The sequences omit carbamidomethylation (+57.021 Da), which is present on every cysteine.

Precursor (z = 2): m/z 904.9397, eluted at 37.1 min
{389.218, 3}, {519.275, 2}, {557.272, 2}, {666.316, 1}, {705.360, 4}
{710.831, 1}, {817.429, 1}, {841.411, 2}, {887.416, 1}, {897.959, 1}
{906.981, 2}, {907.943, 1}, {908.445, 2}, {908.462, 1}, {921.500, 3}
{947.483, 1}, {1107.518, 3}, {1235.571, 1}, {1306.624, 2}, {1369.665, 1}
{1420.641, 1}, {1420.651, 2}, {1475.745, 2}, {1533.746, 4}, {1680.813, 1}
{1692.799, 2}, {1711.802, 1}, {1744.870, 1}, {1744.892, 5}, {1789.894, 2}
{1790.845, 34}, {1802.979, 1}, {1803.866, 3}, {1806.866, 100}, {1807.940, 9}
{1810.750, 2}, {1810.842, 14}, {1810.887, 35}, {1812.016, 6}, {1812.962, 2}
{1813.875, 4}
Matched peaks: 389.218 b(3), 519.275 y(4), 557.272 b(5)-NH3, 705.360 y(5), 710.831 y(11)^2, 947.483 y(7), 1107.518 y(8), 1235.571 y(9), 1306.624 y(10), 1420.651 y(11), 1533.746 y(12), 1680.813 y(13)
Leading candidate: QFINAQCEIWDEKK [0.90]
PTMs: only the fixed ones | Elemental formula: C80H121N21O25S | Calculated mass: 1807.8563 Da | Mass error: +4.7 ppm | Explained intensity: 10% | Bonds covered: 9 of 13 | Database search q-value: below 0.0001 | Source protein: PaaI family thioesterase (D1632_03010, A0A3M7LH84) | Location: 112-125 | Protein's organism: Chryseobacterium nematophagum | Neutral mass: 1807.865 Da

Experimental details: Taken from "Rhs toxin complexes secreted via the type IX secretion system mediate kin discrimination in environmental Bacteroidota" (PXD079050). The sample material stems from Chryseobacterium nematophagum. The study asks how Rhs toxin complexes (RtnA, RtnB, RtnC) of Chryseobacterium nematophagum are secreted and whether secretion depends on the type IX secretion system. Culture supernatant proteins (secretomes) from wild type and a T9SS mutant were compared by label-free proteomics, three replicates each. Recorded for this sample: material: culture supernatant (secreted proteins); time: overnight culture; extract: TCA precipitation. The enzyme used for digestion was trypsin. Measurements were performed with timsTOF HT as the instrument.